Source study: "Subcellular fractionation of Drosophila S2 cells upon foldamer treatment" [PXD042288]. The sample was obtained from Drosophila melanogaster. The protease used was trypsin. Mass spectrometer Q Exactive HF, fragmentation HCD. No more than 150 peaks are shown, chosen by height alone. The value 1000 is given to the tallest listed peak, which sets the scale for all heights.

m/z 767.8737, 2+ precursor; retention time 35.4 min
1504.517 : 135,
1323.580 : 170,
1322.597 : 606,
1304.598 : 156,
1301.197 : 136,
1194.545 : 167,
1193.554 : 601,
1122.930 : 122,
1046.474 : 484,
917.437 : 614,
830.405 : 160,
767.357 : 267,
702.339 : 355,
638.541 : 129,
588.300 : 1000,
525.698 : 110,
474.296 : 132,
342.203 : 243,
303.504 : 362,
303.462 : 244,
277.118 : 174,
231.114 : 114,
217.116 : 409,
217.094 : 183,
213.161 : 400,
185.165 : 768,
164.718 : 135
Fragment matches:
| m/z | ion |
|---|---|
| 588.300 | y(6)+ |
| 702.339 | y(7)+ |
| 830.405 | y(8)+ |
| 917.437 | y(9)+ |
| 1046.474 | y(10)+ |
| 1193.554 | y(11)+ |
| 1322.597 | y(12)+ |
| 213.161 | b(2)+ |
| 342.203 | b(3)+ |
| 217.116 | y(2)-NH3+ |
| 185.165 | a(2)+ |
| 277.118 | internal EF |
Top candidate: IVEFESQNPGEASK
Assignment confidence: 0.99
Competing matches: none found
PTMs: none
Elemental formula: C66H103N17O25
Monoisotopic mass: 1533.7311 Da
Precursor mass error: +1.1 ppm
Intensity explained: 69%
Source protein: Tripeptidyl-peptidase 2 (TppII, Q9V6K1)
Order taken from the database: I1-V2, P9-K14